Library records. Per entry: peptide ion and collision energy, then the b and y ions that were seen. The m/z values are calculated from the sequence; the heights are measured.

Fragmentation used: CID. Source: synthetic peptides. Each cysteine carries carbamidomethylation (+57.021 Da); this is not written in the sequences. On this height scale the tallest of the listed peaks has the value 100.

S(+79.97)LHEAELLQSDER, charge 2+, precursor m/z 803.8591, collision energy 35
304.162 46 y2
418.149 12 b3
419.188 8 y3
430.681 3 b7²⁺
506.221 32 y4
547.191 16 b4
551.252 2 b9²⁺
618.228 15 b5
634.279 51 y5
663.818 100 y11²⁺
716.803 2 b12²⁺
720.360 52 y12²⁺
747.271 77 b6
860.447 52 y7
973.439 15 b8
989.490 34 y8
1060.527 54 y9
1101.498 16 b9
1188.530 4 b10
1189.570 83 y10
1303.557 18 b11
1432.599 4 b12

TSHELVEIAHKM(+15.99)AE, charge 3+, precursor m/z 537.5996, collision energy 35
219.098 4 y2
284.640 8 b5²⁺
316.147 21 y5²⁺
326.146 12 b3
351.666 17 y6²⁺
398.695 8 b7²⁺
408.208 29 y7²⁺
455.188 17 b4
472.729 17 y8²⁺
490.756 8 b9²⁺
494.228 38 y4
522.263 29 y9²⁺
559.285 8 b10²⁺
568.273 12 b5
578.805 17 y10²⁺
623.333 12 b11²⁺
631.287 46 y5
643.326 92 y11²⁺
667.341 17 b6
696.851 17 b12²⁺
702.324 29 y6
711.856 100 y12²⁺
732.369 38 b13²⁺
755.372 8 y13²⁺
796.384 33 b7
815.408 8 y7
909.468 8 b8
980.505 8 b9

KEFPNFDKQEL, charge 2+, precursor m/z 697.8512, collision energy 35
258.145 8 b2
261.145 2 y2
382.192 2 b6²⁺
389.203 6 y3
405.213 44 b3
495.748 6 y8²⁺
502.266 4 b4
517.298 35 y4
567.783 26 b9²⁺
569.282 13 y9²⁺
616.309 9 b5
632.325 100 y5
633.804 7 y10²⁺
763.377 20 b6
779.393 8 y6
878.404 57 b7
893.436 6 y7
990.489 60 y8
1006.499 54 b8
1134.558 10 b9
1137.557 31 y9
1266.600 10 y10

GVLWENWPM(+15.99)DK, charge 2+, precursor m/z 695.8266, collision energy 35
262.140 2 y2
270.181 7 b3
409.175 5 y3
456.261 11 b4
506.228 100 y4
561.240 26 y8²⁺
585.303 10 b5
617.782 54 y9²⁺
667.316 1 y10²⁺
806.350 24 y6
885.425 33 b7
935.393 35 y7
1121.472 24 y8
1129.514 2 b9
1234.556 3 y9
1244.541 4 b10

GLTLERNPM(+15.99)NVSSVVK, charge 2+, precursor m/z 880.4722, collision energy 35
345.250 16 y3
385.245 10 b4
432.282 16 y4
440.234 6 y8²⁺
441.246 3 b8²⁺
514.287 10 b5
519.314 58 y5
545.782 10 y10²⁺
571.785 19 b10²⁺
618.382 19 y6
621.319 77 b11²⁺
623.832 52 y11²⁺
664.835 26 b12²⁺
670.388 48 b6
688.354 13 y12²⁺
708.351 23 b13²⁺
732.425 16 y7
744.896 13 y13²⁺
757.885 39 b14²⁺
784.431 100 b7
795.419 23 y14²⁺
807.419 52 b15²⁺
851.961 39 y15²⁺
976.513 52 y9
1028.519 29 b9
1090.556 26 y10
1142.562 19 b10
1241.631 81 b11
1246.657 16 y11
1328.663 32 b12
1375.700 13 y12
1415.695 23 b13
1514.763 77 b14
1613.832 52 b15

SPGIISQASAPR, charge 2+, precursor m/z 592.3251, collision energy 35
185.092 2 b2
242.114 13 b3
272.172 20 y2
343.209 20 y3
355.198 24 b4
415.230 2 y8²⁺
430.241 15 y4
468.282 25 b5
500.283 1 y10²⁺
501.278 16 y5
548.809 11 y11²⁺
555.314 4 b6
629.337 13 y6
683.372 5 b7
716.369 66 y7
754.409 7 b8
829.453 100 y8
841.441 12 b9
912.479 15 b10
942.537 3 y9
999.558 8 y10